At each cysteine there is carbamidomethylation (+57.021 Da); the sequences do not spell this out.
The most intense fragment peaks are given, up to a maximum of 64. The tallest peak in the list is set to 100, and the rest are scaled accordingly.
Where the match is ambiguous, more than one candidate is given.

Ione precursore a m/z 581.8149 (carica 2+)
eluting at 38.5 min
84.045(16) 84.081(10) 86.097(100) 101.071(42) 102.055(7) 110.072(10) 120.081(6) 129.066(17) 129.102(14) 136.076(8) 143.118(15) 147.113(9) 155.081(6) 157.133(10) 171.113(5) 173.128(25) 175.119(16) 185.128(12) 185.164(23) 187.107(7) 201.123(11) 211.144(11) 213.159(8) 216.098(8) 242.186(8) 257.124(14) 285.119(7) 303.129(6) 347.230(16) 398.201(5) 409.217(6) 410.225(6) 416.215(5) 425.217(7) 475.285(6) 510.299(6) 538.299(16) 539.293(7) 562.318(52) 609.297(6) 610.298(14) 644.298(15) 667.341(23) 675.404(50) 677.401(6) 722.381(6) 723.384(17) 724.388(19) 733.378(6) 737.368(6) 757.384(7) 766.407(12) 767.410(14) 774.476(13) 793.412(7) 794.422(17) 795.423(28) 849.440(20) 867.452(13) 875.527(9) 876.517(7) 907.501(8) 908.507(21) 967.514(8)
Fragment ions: y1 (175.119), y3 (409.217), y5 (609.297), y6 (722.381), y7 (793.412), b2 (129.066), b3 (257.124), b8-NH3 (737.368), a2 (101.071), Imm-E-H2O (84.045), Imm-L/I (86.097), Imm-E (102.055), Imm-Y (136.076)
First choice: GAQLALAEAYR (high, 99%)
Molecular formula: C51H83N15O16
Monoisotopic mass: 1161.6142 Da
Mass error: +0.9 ppm
Cleavages seen: 7 of 10
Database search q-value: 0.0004
From protein: Phosphoribosylformylglycinamidine synthase subunit PurL (purL, A0A9R0UED3)
Protein's organism: Amycolatopsis mediterranei
Measured neutral mass: 1161.615 Da

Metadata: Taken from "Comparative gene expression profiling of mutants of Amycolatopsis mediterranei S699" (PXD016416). Species of origin: Amycolatopsis mediterranei S699. Sample conditions: material: cells. Proteins were cut into peptides with trypsin. MS used: Q Exactive.